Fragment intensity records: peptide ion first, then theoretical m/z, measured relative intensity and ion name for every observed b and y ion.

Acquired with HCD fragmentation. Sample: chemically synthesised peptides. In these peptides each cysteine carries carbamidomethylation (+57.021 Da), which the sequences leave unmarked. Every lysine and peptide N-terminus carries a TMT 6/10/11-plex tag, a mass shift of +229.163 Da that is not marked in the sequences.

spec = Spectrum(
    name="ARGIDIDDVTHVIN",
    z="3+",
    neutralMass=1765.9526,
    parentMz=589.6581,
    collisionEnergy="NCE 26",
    mz_values=[133.061,246.145,345.213,371.724,482.272,485.780,543.293,592.827,643.351,682.388,711.881,761.415,797.415,817.957,1025.526],
    intensity_values=[15,46,8,42,8,12,35,15,77,4,100,54,4,4,4],
    assignment=["y1","y2","y3","b5 2+","y4","b7 2+","b8 2+","b9 2+","b10 2+","y6","b11 2+","b12 2+","y7","b13 2+","y9"]
)

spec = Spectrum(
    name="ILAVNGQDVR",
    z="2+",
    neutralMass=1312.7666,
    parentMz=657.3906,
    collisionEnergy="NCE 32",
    mz_values=[175.119,274.187,343.254,389.214,456.338,527.375,574.294,626.444,688.337,740.487,787.406,797.508,858.443,925.567,971.527,1040.594,1139.662],
    intensity_values=[18,100,25,2,15,19,3,16,4,7,5,3,12,4,26,56,5],
    assignment=["y1","y2","b1","y3","b2","b3","y5","b4","y6","b5","y7","b6","y8","b7","y9","b8","b9"]
)

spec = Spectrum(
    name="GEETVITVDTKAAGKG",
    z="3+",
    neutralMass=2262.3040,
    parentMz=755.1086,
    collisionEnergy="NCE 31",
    mz_values=[287.192,416.234,433.297,490.319,495.329,545.277,545.853,561.356,603.366,632.393,646.325,652.901,703.424,745.393,759.966,809.501,816.466,851.985,858.477,860.024,887.504,924.546,959.525,989.067,1058.593,1173.620,1205.725,1405.842],
    intensity_values=[2,6,2,9,5,6,100,9,10,12,7,4,10,15,9,4,10,7,8,6,7,6,3,1,2,20,3,1],
    assignment=["b1","b2","y2","y3","y6 2+","b3","y7 2+","y4","y8 2+","y5","b4","y9 2+","y10 2+","b5","y11 2+","y12 2+","b11 2+","b12 2+","b6","y13 2+","b13 2+","y14 2+","b7","y15 2+","b8","b9","y8","y10"]
)

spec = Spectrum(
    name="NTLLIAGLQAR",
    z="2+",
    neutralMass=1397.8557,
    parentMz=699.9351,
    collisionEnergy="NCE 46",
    mz_values=[175.119,246.156,344.213,374.215,445.261,487.299,544.320,558.345,615.357,671.429,728.441,784.513,841.525,855.550,912.572,954.609,1055.657],
    intensity_values=[68,12,51,8,65,7,13,84,14,100,13,27,13,14,19,10,7],
    assignment=["y1","y2","b1","y3","b2","y4","y5","b3","y6","b4","y7","b5","y8","b6","b7","y9","y10"]
)

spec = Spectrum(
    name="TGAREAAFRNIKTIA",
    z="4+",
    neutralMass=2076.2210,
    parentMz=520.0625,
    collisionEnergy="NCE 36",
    mz_values=[308.192,397.226,443.751,459.276],
    intensity_values=[100,50,50,50],
    assignment=["b4 2+","b9 3+","b7 2+","b3"]
)

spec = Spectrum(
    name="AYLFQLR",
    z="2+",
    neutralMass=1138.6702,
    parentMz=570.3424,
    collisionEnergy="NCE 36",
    mz_values=[175.119,288.203,301.207,416.262,464.271,563.330,577.355,676.414,724.423,839.477,852.482],
    intensity_values=[70,8,28,2,44,12,100,10,73,34,62],
    assignment=["y1","y2","b1","y3","b2","y4","b3","y5","b4","y6","b5"]
)

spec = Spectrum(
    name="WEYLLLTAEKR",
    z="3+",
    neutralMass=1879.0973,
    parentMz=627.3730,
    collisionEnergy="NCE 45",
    mz_values=[175.119,266.692,331.213,416.250,417.256,530.340,532.377,545.292,586.882,668.414,708.355,732.457,732.935,821.440,833.504,934.524,946.588,1047.608,1059.672],
    intensity_values=[100,28,7,26,6,10,19,73,6,10,85,18,6,53,12,22,13,7,14],
    assignment=["y1","y2 2+","y3 2+","b1","y5 2+","y7 2+","y2","b2","y8 2+","y9 2+","b3","y4","y10 2+","b4","y5","b5","y6","b6","y7"]
)

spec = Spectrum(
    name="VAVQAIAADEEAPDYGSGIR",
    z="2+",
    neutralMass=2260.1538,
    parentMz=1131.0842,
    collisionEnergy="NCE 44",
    mz_values=[175.119,288.203,329.239,345.224,400.276,489.278,499.344,627.403,652.341,690.307,698.440,767.368,811.524,864.421,882.561,935.458,953.598,1064.501,1068.625,1193.543,1308.570],
    intensity_values=[32,3,90,6,100,8,44,46,60,1,27,3,6,5,2,7,1,2,2,4,1],
    assignment=["y1","y2","b1","y3","b2","y5","b3","b4","y6","y13 2+","b5","y7","b6","y8","b7","y9","b8","y10","b9","y11","y12"]
)

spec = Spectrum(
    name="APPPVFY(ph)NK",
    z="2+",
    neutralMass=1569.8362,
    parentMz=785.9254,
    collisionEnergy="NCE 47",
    mz_values=[301.207,376.276,398.260,440.712,490.319,538.773,691.434,733.348,880.417,979.485,1076.538,1173.591,1270.643],
    intensity_values=[100,46,24,10,37,8,2,21,27,8,12,5,1],
    assignment=["b1","y1","b2","y4 2+","y2","y6 2+","b5","y3","y4","y5","y6","y7","y8"]
)